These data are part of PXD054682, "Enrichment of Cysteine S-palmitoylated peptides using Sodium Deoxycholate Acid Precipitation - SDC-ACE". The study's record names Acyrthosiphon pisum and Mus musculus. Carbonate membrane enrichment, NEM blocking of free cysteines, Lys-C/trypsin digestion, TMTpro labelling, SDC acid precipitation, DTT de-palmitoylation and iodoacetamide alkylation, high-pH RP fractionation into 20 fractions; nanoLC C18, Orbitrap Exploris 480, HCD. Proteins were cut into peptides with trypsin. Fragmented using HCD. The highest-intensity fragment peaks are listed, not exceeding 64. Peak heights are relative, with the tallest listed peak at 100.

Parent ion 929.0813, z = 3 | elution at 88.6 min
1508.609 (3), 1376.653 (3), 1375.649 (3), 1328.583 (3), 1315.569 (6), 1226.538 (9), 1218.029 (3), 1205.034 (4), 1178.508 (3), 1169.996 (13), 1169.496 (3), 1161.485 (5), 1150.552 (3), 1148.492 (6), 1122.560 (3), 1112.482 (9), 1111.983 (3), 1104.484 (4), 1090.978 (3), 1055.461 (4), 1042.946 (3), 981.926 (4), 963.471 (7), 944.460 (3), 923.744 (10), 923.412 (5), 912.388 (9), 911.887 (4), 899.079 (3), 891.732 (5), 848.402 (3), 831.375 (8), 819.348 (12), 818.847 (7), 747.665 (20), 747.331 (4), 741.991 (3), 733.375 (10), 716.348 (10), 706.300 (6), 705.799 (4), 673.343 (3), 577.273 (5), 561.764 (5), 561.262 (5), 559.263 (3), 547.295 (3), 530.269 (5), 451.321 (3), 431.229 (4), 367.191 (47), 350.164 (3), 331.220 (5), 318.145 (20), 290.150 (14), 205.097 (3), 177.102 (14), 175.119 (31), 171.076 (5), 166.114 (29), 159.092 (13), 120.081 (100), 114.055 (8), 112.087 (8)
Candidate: (+42.01)-AGFLDNFRWPEC(+57.02)EC(+57.02)IDWSERR
Conf.: near certain, 99%
Modifications: acetylation on the N-terminus, carbamidomethylation on C12 and carbamidomethylation on C14 | Molecular formula: C122H173N35O37S2 | Calculated mass: 2784.2173 Da | From protein: Transmembrane protein 50B (Tmem50b, Q9D1X9) | Position in protein: 2-22 | Organism: Mus musculus | Neutral mass: 2784.222 Da | Residues whose order the peaks leave open: D5-R8, P10-E11, C12-E13, C14-I15, S18-E19
Ion assignments:
imm(R-17)	112.087
b1	114.055
imm(F)	120.081
imm(W)	159.092
y2^2+	166.114
b2	171.076
y1	175.119
internal GF-28	177.102
internal GF	205.097
a3	290.150
b3	318.145
y2	331.220
y5^2+	367.191
b4	431.229
y4-17	530.269
y4	547.295
internal WSER	559.263
y8^2+	561.262
y8^2+ iso1	561.764
y10^2+	705.799
y10^2+ iso1	706.300
y5-17	716.348
y5	733.375
y12^2+	818.847
y12^2+ iso1	819.348
y6-17	831.375
y6	848.402
y13^2+	911.887
y13^2+ iso1	912.388
parent-17^3+	923.412
parent-17^3+ iso1	923.744
y7-17	944.460
b8	963.471
y8-17	1104.484
y16-17^2+	1111.983
y17-17^2+	1169.496
b11	1375.649
b11 iso1	1376.653